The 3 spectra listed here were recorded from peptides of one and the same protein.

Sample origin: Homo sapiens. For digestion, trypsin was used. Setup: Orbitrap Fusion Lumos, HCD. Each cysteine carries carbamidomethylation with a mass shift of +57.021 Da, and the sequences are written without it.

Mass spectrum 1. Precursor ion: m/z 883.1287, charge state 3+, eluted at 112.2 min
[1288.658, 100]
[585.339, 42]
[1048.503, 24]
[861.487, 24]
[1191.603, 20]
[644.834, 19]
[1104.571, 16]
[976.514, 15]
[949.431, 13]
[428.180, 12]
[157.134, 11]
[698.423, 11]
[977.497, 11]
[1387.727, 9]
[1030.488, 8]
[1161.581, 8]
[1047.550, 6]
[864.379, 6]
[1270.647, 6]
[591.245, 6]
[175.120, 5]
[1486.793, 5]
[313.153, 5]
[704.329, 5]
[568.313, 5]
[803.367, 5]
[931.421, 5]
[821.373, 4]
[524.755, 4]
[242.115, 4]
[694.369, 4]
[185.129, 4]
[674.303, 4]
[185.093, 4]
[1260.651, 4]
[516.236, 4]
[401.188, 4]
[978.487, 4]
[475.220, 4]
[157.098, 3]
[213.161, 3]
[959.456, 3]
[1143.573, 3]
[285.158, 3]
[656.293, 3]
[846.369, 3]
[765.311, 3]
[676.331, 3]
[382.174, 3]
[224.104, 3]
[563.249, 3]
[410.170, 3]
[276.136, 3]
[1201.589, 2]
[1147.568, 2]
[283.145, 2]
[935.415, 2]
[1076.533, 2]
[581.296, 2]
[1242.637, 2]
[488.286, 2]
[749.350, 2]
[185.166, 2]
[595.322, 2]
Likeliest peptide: AIDDTGTFQVIVVPSGADYIPALER (confidence 0.99)
Interpreted peaks:
[1288.658, 100] = y12
[585.339, 42] = y5
[1048.503, 24] = b10
[861.487, 24] = y7
[1191.603, 20] = y11
[644.834, 19] = y12²⁺
[1104.571, 16] = y10
[976.514, 15] = y8
[949.431, 13] = b9
[428.180, 12] = PSGAD internal
[157.134, 11] = a2
[698.423, 11] = y6
[977.497, 11] = ?
[1387.727, 9] = y13
[1030.488, 8] = b10-H2O
[1161.581, 8] = b11
[1047.550, 6] = y9
[864.379, 6] = ?
[1270.647, 6] = y12-H2O
[591.245, 6] = PSGADY internal
[175.120, 5] = y1
[1486.793, 5] = y14
[313.153, 5] = PSGA internal
[704.329, 5] = ?
[568.313, 5] = y5-NH3
[803.367, 5] = b8-H2O
[931.421, 5] = b9-H2O
[821.373, 4] = b8
[524.755, 4] = ?
[242.115, 4] = PSG internal
[694.369, 4] = y13²⁺
[185.129, 4] = b2
[674.303, 4] = b7
[185.093, 4] = PS internal
[1260.651, 4] = b12
[516.236, 4] = b5
[401.188, 4] = ?
[978.487, 4] = ?
[475.220, 4] = ?
[157.098, 3] = PS-CO internal
[213.161, 3] = VI internal
[959.456, 3] = ?
[1143.573, 3] = b11-H2O
[285.158, 3] = ?
[656.293, 3] = b7-H2O
[846.369, 3] = ?
[765.311, 3] = ?
[676.331, 3] = ?
[382.174, 3] = ?
[224.104, 3] = PSG-H2O internal
[563.249, 3] = ?
[410.170, 3] = ?
[276.136, 3] = FQ internal
[1201.589, 2] = ?
[1147.568, 2] = ?
[283.145, 2] = ?
[935.415, 2] = ?
[1076.533, 2] = ?
[581.296, 2] = ?
[1242.637, 2] = b12-H2O
[488.286, 2] = y4
[749.350, 2] = ?
[185.166, 2] = VI-CO internal
[595.322, 2] = ?

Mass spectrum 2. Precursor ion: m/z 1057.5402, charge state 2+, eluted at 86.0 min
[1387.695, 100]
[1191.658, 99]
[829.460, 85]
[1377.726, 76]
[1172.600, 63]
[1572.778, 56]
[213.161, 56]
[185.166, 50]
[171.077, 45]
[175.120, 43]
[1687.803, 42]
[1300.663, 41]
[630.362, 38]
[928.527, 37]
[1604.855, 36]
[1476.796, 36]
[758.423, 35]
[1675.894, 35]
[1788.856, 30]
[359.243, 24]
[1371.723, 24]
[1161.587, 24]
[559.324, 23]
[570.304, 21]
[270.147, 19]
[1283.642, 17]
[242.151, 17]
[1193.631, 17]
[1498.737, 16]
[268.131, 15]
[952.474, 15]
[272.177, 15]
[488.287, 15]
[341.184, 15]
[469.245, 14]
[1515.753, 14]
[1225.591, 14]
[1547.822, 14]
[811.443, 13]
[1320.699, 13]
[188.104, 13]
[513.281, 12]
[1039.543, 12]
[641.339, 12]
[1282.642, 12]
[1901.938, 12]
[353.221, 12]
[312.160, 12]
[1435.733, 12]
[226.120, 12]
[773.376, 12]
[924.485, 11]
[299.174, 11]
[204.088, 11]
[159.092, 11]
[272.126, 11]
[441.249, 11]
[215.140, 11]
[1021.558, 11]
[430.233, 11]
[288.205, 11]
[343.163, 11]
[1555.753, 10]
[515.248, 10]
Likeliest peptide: LVLTDGQSQDEVAQAAEALR (confidence 0.99)
Interpreted peaks:
[1387.695, 100] = y13
[1191.658, 99] = ?
[829.460, 85] = y8
[1377.726, 76] = ?
[1172.600, 63] = y11
[1572.778, 56] = y15
[213.161, 56] = b2
[185.166, 50] = a2
[171.077, 45] = ?
[175.120, 43] = y1
[1687.803, 42] = y16
[1300.663, 41] = y12
[630.362, 38] = y6
[928.527, 37] = y9
[1604.855, 36] = ?
[1476.796, 36] = ?
[758.423, 35] = y7
[1675.894, 35] = ?
[1788.856, 30] = y17
[359.243, 24] = y3
[1371.723, 24] = ?
[1161.587, 24] = ?
[559.324, 23] = y5
[570.304, 21] = ?
[270.147, 19] = ?
[1283.642, 17] = y12-NH3
[242.151, 17] = ?
[1193.631, 17] = ?
[1498.737, 16] = y14-NH3
[268.131, 15] = ?
[952.474, 15] = ?
[272.177, 15] = ?
[488.287, 15] = y4
[341.184, 15] = ?
[469.245, 14] = ?
[1515.753, 14] = y14
[1225.591, 14] = ?
[1547.822, 14] = ?
[811.443, 13] = y8-H2O
[1320.699, 13] = ?
[188.104, 13] = ?
[513.281, 12] = ?
[1039.543, 12] = ?
[641.339, 12] = ?
[1282.642, 12] = y12-H2O
[1901.938, 12] = y18
[353.221, 12] = ?
[312.160, 12] = ?
[1435.733, 12] = ?
[226.120, 12] = ?
[773.376, 12] = ?
[924.485, 11] = b9-H2O
[299.174, 11] = VAQ internal
[204.088, 11] = ?
[159.092, 11] = ?
[272.126, 11] = AAE internal
[441.249, 11] = ?
[215.140, 11] = LT internal
[1021.558, 11] = ?
[430.233, 11] = ?
[288.205, 11] = y2
[343.163, 11] = AAEA internal
[1555.753, 10] = ?
[515.248, 10] = ?

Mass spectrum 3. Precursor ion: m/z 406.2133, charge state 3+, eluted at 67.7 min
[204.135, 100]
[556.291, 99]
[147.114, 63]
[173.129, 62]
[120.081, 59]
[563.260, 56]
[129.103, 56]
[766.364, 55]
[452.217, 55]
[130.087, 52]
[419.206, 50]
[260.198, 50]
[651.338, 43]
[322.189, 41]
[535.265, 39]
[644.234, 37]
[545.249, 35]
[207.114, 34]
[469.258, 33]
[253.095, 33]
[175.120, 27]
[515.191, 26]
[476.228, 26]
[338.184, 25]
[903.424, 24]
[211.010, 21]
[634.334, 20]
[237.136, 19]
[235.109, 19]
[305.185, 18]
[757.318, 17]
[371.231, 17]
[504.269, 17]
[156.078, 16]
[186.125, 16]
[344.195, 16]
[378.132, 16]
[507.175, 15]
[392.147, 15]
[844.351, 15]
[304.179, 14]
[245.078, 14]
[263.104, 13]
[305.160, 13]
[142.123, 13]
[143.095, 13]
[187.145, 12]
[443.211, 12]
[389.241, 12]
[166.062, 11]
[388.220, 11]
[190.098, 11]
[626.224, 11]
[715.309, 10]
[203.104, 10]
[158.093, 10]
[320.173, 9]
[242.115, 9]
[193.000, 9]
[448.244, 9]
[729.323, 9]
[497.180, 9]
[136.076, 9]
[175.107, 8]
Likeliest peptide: LTVHN[Deamidated]FDELK (confidence 0.99)
Interpreted peaks:
[204.135, 100] = ?
[556.291, 99] = ?
[147.114, 63] = y1
[173.129, 62] = ?
[120.081, 59] = Imm-F
[563.260, 56] = ?
[129.103, 56] = y1-H2O
[766.364, 55] = y6
[452.217, 55] = y7²⁺
[130.087, 52] = y1-NH3
[419.206, 50] = ?
[260.198, 50] = y2
[651.338, 43] = y5
[322.189, 41] = ?
[535.265, 39] = ?
[644.234, 37] = ?
[545.249, 35] = ?
[207.114, 34] = ?
[469.258, 33] = ?
[253.095, 33] = ?
[175.120, 27] = ?
[515.191, 26] = HN[Deamidated]FD internal
[476.228, 26] = ?
[338.184, 25] = TVH internal
[903.424, 24] = y7
[211.010, 21] = ?
[634.334, 20] = ?
[237.136, 19] = ?
[235.109, 19] = ?
[305.185, 18] = ?
[757.318, 17] = ?
[371.231, 17] = y3-H2O
[504.269, 17] = y4
[156.078, 16] = ?
[186.125, 16] = ?
[344.195, 16] = ?
[378.132, 16] = N[Deamidated]FD internal
[507.175, 15] = N[Deamidated]FDE internal
[392.147, 15] = FDE internal
[844.351, 15] = ?
[304.179, 14] = ?
[245.078, 14] = ?
[263.104, 13] = ?
[305.160, 13] = ?
[142.123, 13] = ?
[143.095, 13] = ?
[187.145, 12] = a2
[443.211, 12] = y7-H2O²⁺
[389.241, 12] = y3
[166.062, 11] = ?
[388.220, 11] = ?
[190.098, 11] = ?
[626.224, 11] = ?
[715.309, 10] = ?
[203.104, 10] = ?
[158.093, 10] = ?
[320.173, 9] = TVH-H2O internal
[242.115, 9] = ?
[193.000, 9] = ?
[448.244, 9] = ?
[729.323, 9] = ?
[497.180, 9] = ?
[136.076, 9] = ?
[175.107, 8] = ?

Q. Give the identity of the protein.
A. Collagen alpha-6(VI) chain (COL6A6, A6NMZ7).